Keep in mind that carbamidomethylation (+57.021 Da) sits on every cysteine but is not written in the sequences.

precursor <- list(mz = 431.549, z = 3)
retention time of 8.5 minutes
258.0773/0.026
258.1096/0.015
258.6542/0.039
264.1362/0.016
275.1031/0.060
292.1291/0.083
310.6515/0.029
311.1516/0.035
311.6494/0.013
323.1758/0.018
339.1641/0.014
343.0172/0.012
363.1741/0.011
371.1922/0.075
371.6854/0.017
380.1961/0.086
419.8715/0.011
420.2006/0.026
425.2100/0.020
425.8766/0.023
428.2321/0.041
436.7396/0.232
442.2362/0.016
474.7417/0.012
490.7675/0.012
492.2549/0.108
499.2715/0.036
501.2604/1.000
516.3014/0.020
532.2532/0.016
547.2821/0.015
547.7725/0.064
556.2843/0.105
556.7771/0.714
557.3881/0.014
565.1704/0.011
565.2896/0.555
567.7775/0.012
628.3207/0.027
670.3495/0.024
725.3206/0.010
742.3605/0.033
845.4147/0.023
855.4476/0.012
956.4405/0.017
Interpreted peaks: {"258.1096": "int QE", "258.6542": "y4 2+", "264.1362": "a2", "275.1031": "b2-NH3", "292.1291": "b2", "323.1758": "y5 2+", "371.1922": "y6-H2O 2+", "371.6854": "y6-NH3 2+", "380.1961": "y6 2+", "425.8766": "precursor-NH3 3+", "436.7396": "y7 2+", "492.2549": "y8-H2O 2+", "499.2715": "y4-NH3", "501.2604": "y8 2+", "516.3014": "y4", "556.2843": "y9-H2O 2+", "556.7771": "y9-NH3 2+", "565.2896": "y9 2+", "628.3207": "y5-NH3", "742.3605": "y6-NH3", "855.4476": "y7-NH3"}
Possible peptides:
1. YQELNEANRR (prob. 0.99)
Elemental formula: C53H85N19O19; Calculated mass: 1291.6269 Da; Share of listed intensity explained: 87%; Backbone bonds with an ion: 6 of 9; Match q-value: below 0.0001; Protein's organism: Myxococcus xanthus; Precursor neutral mass: 1291.625 Da

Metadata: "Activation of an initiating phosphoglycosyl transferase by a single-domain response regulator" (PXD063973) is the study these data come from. Derived from Myxococcus xanthus DK 1622. Proteins were cut into peptides with trypsin. Instrument and fragmentation method: Orbitrap Exploris 480, HCD.